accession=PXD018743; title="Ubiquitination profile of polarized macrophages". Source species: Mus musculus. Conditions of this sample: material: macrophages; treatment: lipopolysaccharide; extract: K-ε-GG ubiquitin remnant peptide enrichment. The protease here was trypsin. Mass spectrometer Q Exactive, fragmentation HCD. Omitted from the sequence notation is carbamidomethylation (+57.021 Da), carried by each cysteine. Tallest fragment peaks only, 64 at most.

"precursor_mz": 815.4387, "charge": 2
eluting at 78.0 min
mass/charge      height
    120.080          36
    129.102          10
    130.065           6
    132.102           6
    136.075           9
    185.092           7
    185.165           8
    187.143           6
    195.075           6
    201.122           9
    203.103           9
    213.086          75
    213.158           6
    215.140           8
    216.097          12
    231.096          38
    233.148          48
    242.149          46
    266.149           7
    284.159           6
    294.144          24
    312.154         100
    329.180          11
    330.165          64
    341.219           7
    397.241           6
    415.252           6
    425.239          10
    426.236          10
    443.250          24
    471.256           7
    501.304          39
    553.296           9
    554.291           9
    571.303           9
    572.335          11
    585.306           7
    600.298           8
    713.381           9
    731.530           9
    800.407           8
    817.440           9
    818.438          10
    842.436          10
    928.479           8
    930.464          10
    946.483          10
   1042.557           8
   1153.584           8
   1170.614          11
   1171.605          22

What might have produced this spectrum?
ETVLQLEK[GG]DLNTL (confidence 99%)

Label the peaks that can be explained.
132.102 = y1+ +L, 233.148 = y2+ +T, 817.440 = y6+, 946.483 = y7+ +E, 231.096 = b2+ +ET, 330.165 = b3+ +V, 443.250 = b4+ +L, 571.303 = b5+ +Q, 1170.614 = b9+, 215.140 = y2-H2O+, 329.180 = y3-H2O+, 800.407 = y6-NH3+, 928.479 = y7-H2O+, 585.306 = y9-H2O++, 213.086 = b2-H2O+, 312.154 = b3-H2O+, 425.239 = b4-H2O+, 553.296 = b5-H2O+, 1153.584 = b9-NH3+, 203.103 = a2+, 415.252 = a4+, 185.165 = int. VL-CO, 201.122 = int. TV, 213.158 = int. VL, 216.097 = int. NT, 242.149 = int. LQ, 341.219 = int. VLQ, 471.256 = int. K[GG]DL, 600.298 = int. LEK[GG]D

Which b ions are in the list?
b2, b3, b4, b5 and b9.